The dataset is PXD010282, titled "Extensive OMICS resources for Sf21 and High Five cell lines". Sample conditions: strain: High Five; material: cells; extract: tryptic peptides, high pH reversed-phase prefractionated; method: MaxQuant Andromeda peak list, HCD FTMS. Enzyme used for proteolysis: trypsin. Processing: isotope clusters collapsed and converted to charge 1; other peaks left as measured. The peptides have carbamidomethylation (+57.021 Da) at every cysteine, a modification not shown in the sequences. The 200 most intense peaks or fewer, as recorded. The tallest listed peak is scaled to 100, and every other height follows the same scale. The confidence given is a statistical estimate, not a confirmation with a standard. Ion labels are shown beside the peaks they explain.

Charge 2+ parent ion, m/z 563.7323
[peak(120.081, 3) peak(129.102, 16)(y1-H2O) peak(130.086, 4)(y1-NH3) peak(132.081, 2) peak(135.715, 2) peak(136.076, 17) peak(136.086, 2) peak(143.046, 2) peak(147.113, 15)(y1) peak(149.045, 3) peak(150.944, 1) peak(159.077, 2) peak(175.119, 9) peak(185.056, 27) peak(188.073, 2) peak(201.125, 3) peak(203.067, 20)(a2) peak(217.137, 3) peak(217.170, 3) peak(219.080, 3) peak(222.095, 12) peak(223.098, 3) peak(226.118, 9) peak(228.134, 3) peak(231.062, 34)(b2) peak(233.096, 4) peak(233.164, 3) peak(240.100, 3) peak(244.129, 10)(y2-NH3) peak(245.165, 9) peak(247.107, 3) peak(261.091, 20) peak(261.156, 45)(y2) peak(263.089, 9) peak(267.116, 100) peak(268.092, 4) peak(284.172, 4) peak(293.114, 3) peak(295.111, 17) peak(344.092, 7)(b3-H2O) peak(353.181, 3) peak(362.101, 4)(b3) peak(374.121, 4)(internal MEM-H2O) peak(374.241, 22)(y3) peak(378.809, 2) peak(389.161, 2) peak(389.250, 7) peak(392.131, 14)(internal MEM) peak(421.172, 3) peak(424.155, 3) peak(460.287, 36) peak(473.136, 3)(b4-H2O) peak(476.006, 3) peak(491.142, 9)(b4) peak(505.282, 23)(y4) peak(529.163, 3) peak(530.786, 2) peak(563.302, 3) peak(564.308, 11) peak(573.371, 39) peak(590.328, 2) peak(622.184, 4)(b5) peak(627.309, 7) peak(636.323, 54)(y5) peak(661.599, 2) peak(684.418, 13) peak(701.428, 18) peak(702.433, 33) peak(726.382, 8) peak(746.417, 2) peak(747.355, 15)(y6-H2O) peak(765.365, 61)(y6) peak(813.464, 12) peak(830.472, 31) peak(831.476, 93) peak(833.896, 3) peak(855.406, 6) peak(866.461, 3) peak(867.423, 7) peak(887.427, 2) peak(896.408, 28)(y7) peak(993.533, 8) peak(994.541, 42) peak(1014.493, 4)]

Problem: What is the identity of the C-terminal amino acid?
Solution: Lysine, K.

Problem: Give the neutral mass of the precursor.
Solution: 1125.450 Da, which is the difference m/z − 1.00728 multiplied by 2.

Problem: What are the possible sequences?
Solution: DDMEMMLNK (near certain, 99%)

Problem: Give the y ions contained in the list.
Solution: y1, y2, y3, y4, y5, y6 and y7.

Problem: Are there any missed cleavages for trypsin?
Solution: Count: 0.